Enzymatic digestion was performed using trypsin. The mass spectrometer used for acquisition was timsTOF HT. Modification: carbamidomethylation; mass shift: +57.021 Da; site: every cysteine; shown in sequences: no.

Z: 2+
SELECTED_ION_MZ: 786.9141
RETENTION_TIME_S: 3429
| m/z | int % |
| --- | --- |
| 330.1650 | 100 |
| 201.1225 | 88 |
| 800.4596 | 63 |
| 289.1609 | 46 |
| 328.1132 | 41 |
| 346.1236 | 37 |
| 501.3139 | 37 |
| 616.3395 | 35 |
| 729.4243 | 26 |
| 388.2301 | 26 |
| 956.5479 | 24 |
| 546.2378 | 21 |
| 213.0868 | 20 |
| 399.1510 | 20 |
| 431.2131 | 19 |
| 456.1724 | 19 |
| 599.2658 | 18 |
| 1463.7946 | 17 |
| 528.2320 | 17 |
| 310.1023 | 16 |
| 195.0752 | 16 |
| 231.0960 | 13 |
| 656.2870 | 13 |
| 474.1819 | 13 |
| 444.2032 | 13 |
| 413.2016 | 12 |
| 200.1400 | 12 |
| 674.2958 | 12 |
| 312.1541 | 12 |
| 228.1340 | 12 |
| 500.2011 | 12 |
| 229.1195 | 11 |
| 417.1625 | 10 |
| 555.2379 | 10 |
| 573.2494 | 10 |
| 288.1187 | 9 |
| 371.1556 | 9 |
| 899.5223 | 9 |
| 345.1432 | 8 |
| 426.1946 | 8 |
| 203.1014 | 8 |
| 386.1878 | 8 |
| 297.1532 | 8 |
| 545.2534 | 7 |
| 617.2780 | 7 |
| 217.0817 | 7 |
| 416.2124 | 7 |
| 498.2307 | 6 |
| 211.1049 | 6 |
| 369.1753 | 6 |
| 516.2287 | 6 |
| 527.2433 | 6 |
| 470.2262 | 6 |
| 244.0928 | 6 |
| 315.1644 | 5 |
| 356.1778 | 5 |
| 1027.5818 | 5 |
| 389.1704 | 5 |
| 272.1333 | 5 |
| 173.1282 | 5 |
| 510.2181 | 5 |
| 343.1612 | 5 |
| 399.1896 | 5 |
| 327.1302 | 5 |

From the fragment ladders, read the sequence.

Neutral mass 1571.814 Da (precursor m/z 786.9141, 2+).

The y-ion series, read from the C-terminus, with a start of 19.018 (water plus a proton):
y2 289.1609: +270.1431 = a gap, perhaps N + R
y3 388.2301: +99.0692 = V
y4 501.3139: +113.0838 = L/I
y5 616.3395: +115.0256 = D
y6 729.4243: +113.0848 = L/I
y7 800.4596: +71.0353 = A
y8 899.5223: +99.0627 = V
y9 956.5479: +57.0256 = G
y10 1027.5818: +71.0339 = A
Remainder from the last y ion to MH+: 545.24 = a gap, left open

Beginning at a proton (1.007), read the b ions from the N-terminus:
b2 201.1225: +200.1152 = a gap, perhaps L/I + S, or T + V
b3 330.1650: +129.0425 = E
b4 431.2131: +101.0481 = T
b5 546.2378: +115.0247 = D
b6 617.2780: +71.0402 = A
b7 674.2958: +57.0178 = G

The steps fix (200.1152 Da)ETDAGVALDLV(270.1431 Da), where a mass stands for residues that they leave open. Leu and Ile weigh the same, so both are written L.

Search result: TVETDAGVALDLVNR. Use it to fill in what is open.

- TV: calculated 200.116, observed 200.1152
- NR: calculated 270.144, observed 270.1431
The whole peptide comes to 1571.816 Da, against 1571.814 measured.

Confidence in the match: confident, 99%
Fragment ions: y(2) 289.1609; y(3) 388.2301; y(4) 501.3139; y(5) 616.3395; y(6) 729.4243; y(7) 800.4596; y(8) 899.5223; y(9) 956.5479; y(10) 1027.5818; b(2) 201.1225; b(3) 330.1650; b(4) 431.2131; b(5) 546.2378; b(6) 617.2780; b(7) 674.2958; y(2)-NH3 272.1333; b(3)-H2O 312.1541; b(4)-H2O 413.2016; b(5)-H2O 528.2320; b(6)-H2O 599.2658; b(7)-H2O 656.2870; a(2) 173.1282; int ET-CO 203.1014; int VE-H2O 211.1049; int ET-H2O 213.0868; int TD 217.0817; int AGV 228.1340; int VE 229.1195; int ET 231.0960; int DAG 244.0928; int TDA 288.1187; int ETD-H2O 328.1132; int DAGV 343.1612; int ETD 346.1236; int ETDA 417.1625